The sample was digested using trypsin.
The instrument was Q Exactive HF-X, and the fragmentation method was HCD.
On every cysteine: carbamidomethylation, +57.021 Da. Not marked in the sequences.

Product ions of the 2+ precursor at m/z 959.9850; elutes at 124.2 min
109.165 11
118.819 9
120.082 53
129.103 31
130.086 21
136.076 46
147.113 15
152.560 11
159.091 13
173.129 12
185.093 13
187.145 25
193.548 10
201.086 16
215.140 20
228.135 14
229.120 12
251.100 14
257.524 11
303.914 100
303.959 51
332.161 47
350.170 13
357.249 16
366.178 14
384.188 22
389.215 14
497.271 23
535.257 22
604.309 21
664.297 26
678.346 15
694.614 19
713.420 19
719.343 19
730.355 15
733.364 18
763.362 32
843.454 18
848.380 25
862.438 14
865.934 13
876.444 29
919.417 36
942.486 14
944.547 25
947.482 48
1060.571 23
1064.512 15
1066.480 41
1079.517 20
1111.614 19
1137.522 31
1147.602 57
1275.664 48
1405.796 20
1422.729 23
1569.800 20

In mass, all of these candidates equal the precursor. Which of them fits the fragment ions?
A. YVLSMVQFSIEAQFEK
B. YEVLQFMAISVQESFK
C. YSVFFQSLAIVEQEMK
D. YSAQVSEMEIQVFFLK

Answer: C
Compare the matched b and y ions: 1 for A, 1 for B, 13 for C and 2 for D.

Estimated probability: 0.99
Peaks accounted for: 1147.602 (y10+), 120.082 (imm(F)), 947.482 (y8+), 1275.664 (y11+), 332.161 (b3-H2O+), 136.076 (imm(Y)), 763.362 (y6+), 129.103 (y1-H2O+), 876.444 (y7+), 664.297 (y5+), 1422.729 (y12+), 1060.571 (y9+), 535.257 (y4+), 130.086 (y1-NH3+), 1569.800 (y13+), 147.113 (y1+), 251.100 (b2+), 350.170 (b3+)